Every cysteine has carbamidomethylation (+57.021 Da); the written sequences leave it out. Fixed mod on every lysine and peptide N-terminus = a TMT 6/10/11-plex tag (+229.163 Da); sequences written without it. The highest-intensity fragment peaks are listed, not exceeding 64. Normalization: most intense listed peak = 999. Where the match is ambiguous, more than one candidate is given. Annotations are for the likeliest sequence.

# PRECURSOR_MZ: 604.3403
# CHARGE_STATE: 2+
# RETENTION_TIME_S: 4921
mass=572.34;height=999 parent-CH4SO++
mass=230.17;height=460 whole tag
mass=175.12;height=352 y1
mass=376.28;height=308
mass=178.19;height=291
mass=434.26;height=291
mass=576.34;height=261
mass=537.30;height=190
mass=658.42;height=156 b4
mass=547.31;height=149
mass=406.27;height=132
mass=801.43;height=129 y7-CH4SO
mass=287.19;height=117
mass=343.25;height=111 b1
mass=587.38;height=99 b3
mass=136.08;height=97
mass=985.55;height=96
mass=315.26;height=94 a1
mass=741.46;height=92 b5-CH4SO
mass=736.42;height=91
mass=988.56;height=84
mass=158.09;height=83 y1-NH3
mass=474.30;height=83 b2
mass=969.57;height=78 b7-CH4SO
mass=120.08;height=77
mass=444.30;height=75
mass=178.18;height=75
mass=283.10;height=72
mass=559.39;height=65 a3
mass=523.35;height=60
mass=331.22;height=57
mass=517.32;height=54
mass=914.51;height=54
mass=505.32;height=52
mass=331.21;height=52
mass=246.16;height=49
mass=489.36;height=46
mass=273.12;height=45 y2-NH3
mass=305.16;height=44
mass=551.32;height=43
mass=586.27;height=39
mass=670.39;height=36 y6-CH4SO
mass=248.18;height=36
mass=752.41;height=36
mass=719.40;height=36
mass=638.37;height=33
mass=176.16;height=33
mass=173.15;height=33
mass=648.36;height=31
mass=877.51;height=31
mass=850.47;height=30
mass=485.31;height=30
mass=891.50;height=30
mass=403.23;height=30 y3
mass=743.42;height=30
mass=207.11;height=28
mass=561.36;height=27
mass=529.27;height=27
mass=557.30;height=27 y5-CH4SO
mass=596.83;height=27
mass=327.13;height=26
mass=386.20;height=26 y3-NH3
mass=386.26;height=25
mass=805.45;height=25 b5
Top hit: IMIAM(+15.99)LDR
Estimated probability: 0.99
Modifications: oxidation on M5
Molecular formula: C49[13C]4H95N12[15N]O14S2
Monoisotopic mass: 1206.6667 Da
Intensity explained: 46%
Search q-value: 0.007
Protein match: Grancalcin (GCA, P28676)
Protein positions: 96-103
Species: Homo sapiens
Measured neutral mass: 1206.666 Da

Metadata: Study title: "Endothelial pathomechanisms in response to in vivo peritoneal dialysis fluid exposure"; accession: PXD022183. This sample is of Homo sapiens origin. Digestion enzyme: trypsin. The instrument was Q Exactive, and the fragmentation method was HCD.